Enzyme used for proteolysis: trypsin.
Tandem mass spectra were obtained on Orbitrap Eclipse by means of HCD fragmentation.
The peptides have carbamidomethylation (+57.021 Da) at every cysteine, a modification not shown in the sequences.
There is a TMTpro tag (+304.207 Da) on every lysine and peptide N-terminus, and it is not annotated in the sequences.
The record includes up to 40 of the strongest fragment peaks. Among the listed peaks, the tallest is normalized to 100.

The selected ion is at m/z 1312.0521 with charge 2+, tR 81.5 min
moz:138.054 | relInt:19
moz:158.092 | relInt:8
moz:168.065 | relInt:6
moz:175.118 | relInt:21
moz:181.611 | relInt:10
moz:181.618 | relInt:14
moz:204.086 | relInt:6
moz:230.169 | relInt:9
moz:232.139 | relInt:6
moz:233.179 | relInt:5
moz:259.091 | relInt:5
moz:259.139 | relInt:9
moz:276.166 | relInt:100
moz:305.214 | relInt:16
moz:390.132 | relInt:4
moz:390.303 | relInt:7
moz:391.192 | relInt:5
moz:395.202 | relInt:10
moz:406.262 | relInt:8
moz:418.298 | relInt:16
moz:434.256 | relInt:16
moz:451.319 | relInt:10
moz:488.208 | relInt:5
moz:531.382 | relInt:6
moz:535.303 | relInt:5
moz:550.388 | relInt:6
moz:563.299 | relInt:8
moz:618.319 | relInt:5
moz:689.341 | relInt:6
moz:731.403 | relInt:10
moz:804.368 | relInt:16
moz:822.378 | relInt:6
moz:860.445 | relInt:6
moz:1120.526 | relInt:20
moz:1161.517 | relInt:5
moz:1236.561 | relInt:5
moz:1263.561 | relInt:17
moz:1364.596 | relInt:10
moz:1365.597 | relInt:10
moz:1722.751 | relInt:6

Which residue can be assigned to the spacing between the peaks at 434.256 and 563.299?
It works out to 129.043, which fits glutamate (E) (residue mass 129.043).

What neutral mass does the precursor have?
The m/z less the proton mass (1.00728), all multiplied by 2, is 2622.090 Da.

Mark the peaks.
y1 175.118, y2 276.166, y3 391.192, y5 618.319, y6 731.403, y7 860.445, y9 1120.526, y11 1364.596, b1 434.256, b2 563.299, y1-NH3 158.092, y2-NH3 259.139, y4-NH3 488.208, b4-H3PO4 689.341, b5-H3PO4 804.368, b8-H3PO4 1161.517, a1 406.262, a2 535.303, internal EE 259.091, internal MEE 390.132, tag ion 305.214, y11+i 1365.597

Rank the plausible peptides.
1. EEGS[+79.9663]DIEDEDMEELLNDTR: confident, 99%

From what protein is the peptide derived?
ATP-dependent RNA helicase DDX55 (DDX55, Q8NHQ9), residues 541 to 559.

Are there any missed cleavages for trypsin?
There are none.

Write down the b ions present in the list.
b1 and b2.

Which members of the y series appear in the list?
y1, y2, y3, y5, y6, y7, y9 and y11.